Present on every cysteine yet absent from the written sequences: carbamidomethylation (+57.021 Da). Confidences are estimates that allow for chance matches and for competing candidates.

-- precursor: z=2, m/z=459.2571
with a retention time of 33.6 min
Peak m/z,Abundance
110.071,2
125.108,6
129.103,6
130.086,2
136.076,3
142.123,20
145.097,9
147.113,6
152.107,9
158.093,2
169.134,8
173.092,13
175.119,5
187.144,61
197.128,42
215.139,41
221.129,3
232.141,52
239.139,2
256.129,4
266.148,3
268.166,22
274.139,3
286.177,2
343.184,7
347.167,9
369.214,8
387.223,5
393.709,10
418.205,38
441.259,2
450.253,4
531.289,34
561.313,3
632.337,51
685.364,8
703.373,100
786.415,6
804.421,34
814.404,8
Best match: LTATLADGR
Certainty: 99%
Other contenders: none in contention
Modifications: none; Intensity explained: 88%; Bonds covered: 8 of 8; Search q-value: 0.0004; Residues the ladder does not order: none
Fragment annotation: 703.373 y7, 187.144 a2, 232.141 y2, 632.337 y6, 197.128 b2-H2O, 215.139 b2, 418.205 y4, 531.289 y5, 804.421 y8, 268.166 b3-H2O, 173.092 int. TA, 393.709 y8-H2O²⁺, 347.167 y3, 145.097 int. TA-CO, 685.364 y7-H2O, 369.214 b4-H2O, 343.184 y7-H2O²⁺, 786.415 y8-H2O, 175.119 y1, 387.223 b4, 450.253 parent-H2O²⁺, 256.129 int. TAT-H2O, 274.139 int. TAT, 266.148 y5²⁺, 286.177 b3, 158.093 y1-NH3

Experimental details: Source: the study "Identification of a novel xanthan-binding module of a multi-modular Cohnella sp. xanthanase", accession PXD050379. Material from Cohnella sp. was analysed. Sample details: strain: 56 VKM B-36720; genome: JAZDQE000000000; material: culture supernatant (secretome); extract: in-gel tryptic digest. Enzyme: trypsin. Measured on Q Exactive HF (HCD).